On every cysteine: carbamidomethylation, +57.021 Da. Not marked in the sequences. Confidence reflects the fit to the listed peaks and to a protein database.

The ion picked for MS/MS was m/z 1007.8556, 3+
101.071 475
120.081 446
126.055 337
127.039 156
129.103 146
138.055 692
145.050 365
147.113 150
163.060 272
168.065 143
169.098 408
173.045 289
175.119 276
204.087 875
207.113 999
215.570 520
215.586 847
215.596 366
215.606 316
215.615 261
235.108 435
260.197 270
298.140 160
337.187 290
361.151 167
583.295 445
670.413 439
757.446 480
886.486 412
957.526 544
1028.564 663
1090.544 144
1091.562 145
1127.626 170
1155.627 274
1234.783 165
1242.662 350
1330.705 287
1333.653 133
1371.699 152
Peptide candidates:
1. SFQGPVLIGSSHGGVNIEDVAAESPEAIIK [strong, 90%]
Modified residues: none; Calculated monoisotopic mass: 3020.5455 Da; Precursor mass error: -0.2 ppm; Share of listed intensity explained: 45%; Cleavages seen: 12 of 29; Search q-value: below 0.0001; From protein: Succinate--CoA ligase [ADP-forming] subunit beta, mitochondrial (SUCLA2, Q9P2R7); Order taken from the database: S1-F2, Q3-I8, G9-I17, P25-I28
Matched peaks:
m/z 207.11: a(2)
m/z 1028.56: y(10)
m/z 957.53: y(9)
m/z 757.45: y(7)
m/z 101.07: imm. Q
m/z 120.08: imm. F
m/z 670.41: y(6)
m/z 235.11: b(2)
m/z 886.49: y(8)
m/z 1242.66: y(12)
m/z 260.20: y(2)
m/z 1127.63: y(11)
m/z 298.14: int PEA
m/z 1371.70: y(13)
m/z 147.11: y(1)
m/z 129.10: y(1)-H2O
m/z 1090.54: y(22)^2

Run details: Experimental condition: material: SDS-PAGE gel band of immunoprecipitate; treatment: immunoprecipitation with monoclonal antibody; extract: antibody pull-down, in-gel digest. Protease used: trypsin. Ion dissociation was performed by HCD.